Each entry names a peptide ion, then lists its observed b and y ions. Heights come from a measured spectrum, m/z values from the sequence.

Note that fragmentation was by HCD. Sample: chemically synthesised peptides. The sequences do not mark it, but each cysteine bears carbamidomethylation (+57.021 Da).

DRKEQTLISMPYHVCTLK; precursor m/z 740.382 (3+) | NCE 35
147.113 [1000] <y1+>
260.197 [306] <y2+>
272.135 [56] <b2+>
361.245 [56] <y3+>
379.205 [306] <y6++>
379.693 [139] <b6++>
400.230 [83] <b3+>
436.235 [250] <b7++>
460.737 [56] <y7++>
492.777 [56] <b8++>
509.263 [389] <y8++>
521.275 [417] <y4+>
529.273 [83] <b4+>
536.293 [83] <b9++>
574.783 [83] <y9++>
620.344 [361] <y5+>
731.383 [250] <y12++>
757.403 [444] <y6+>
871.463 [306] <b7+>
920.466 [278] <y7+>
984.547 [167] <b8+>
1017.519 [861] <y8+>
1148.559 [56] <y9+>
1202.620 [111] <b10+>
1235.591 [250] <y10+>
1348.675 [56] <y11+>

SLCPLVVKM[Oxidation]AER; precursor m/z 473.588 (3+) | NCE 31
175.119 [100] <y1+>
201.123 [270] <b2+>
304.162 [20] <y2+>
325.668 [50] <y5++>
361.154 [80] <b3+>
375.199 [150] <y3+>
424.737 [130] <y7++>
481.279 [190] <y8++>
522.234 [120] <y4+>
529.805 [940] <y9++>
609.820 [1000] <y10++>
650.329 [220] <y5+>
666.362 [10] <y11++>
749.397 [390] <y6+>
848.466 [250] <y7+>
961.550 [100] <y8+>
1058.603 [30] <y9+>

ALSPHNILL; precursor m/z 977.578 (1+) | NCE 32
185.128 [30] <b2+>
245.186 [20] <y2+>
272.160 [70] <b3+>
506.272 [410] <b5+>
609.372 [190] <y5+>
620.315 [1000] <b6+>
706.425 [440] <y6+>
733.399 [880] <b7+>
793.457 [100] <y7+>
846.483 [380] <b8+>

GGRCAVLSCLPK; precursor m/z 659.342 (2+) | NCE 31
147.113 [140] <y1+>
244.166 [1000] <y2+>
271.151 [30] <b3+>
357.250 [60] <y3+>
357.689 [40] <b7++>
401.205 [30] <b8++>
431.182 [10] <b4+>
481.221 [50] <b9++>
502.219 [20] <b5+>
517.280 [20] <y4+>
537.763 [20] <b10++>
601.287 [90] <b6+>
604.312 [60] <y5+>
714.372 [100] <b7+>
717.396 [40] <y6+>
801.404 [90] <b8+>
816.465 [30] <y7+>
887.502 [20] <y8+>
961.434 [280] <b9+>
1047.533 [240] <y9+>
1074.518 [580] <b10+>

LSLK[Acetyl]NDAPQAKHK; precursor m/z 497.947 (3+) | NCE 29
147.113 [130] <y1+>
201.123 [270] <b2+>
284.172 [160] <y2+>
354.711 [330] <y6++>
357.195 [70] <b6++>
390.230 [220] <y7++>
412.267 [60] <y3+>
447.743 [50] <y8++>
483.304 [100] <y4+>
484.313 [90] <b4+>
504.765 [270] <y9++>
505.269 [110] <b9++>
589.817 [640] <y10++>
598.356 [10] <b5+>
611.362 [60] <y5+>
646.359 [620] <y11++>
673.365 [60] <b12++>
689.875 [1000] <y12++>
708.415 [490] <y6+>
713.383 [170] <b6+>
779.452 [130] <y7+>
784.420 [30] <b7+>
894.479 [70] <y8+>
1008.522 [180] <y9+>
1009.531 [70] <b9+>
1178.628 [30] <y10+>

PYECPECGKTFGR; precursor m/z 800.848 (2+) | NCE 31
175.119 [70] <y1+>
261.123 [300] <b2+>
390.166 [270] <b3+>
480.257 [80] <y4+>
526.253 [180] <y9++>
550.197 [180] <b4+>
606.268 [190] <y10++>
665.373 [120] <y6+>
670.790 [150] <y11++>
752.321 [200] <y12++>
825.404 [170] <y7+>
954.446 [40] <y8+>
1051.499 [1000] <y9+>
1211.530 [360] <y10+>
1222.487 [30] <b10+>
1340.572 [280] <y11+>
1503.635 [80] <y12+>

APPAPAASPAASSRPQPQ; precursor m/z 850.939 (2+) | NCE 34
147.076 [10] <y1+>
169.097 [700] <b2+>
244.129 [160] <y2+>
266.150 [820] <b3+>
337.187 [400] <b4+>
434.240 [60] <b5+>
469.241 [40] <y4+>
505.277 [80] <b6+>
519.770 [30] <y10++>
576.314 [50] <b7+>
625.342 [20] <y5+>
663.346 [30] <b8+>
682.849 [120] <y14++>
712.374 [30] <y6+>
718.368 [10] <y15++>
766.894 [30] <y16++>
799.406 [70] <y7+>
815.421 [620] <y17++>
870.443 [50] <y8+>
941.480 [40] <y9+>
1038.533 [580] <y10+>
1125.565 [290] <y11+>
1196.602 [180] <y12+>
1267.639 [100] <y13+>
1364.692 [1000] <y14+>
1435.729 [160] <y15+>
1532.782 [630] <y16+>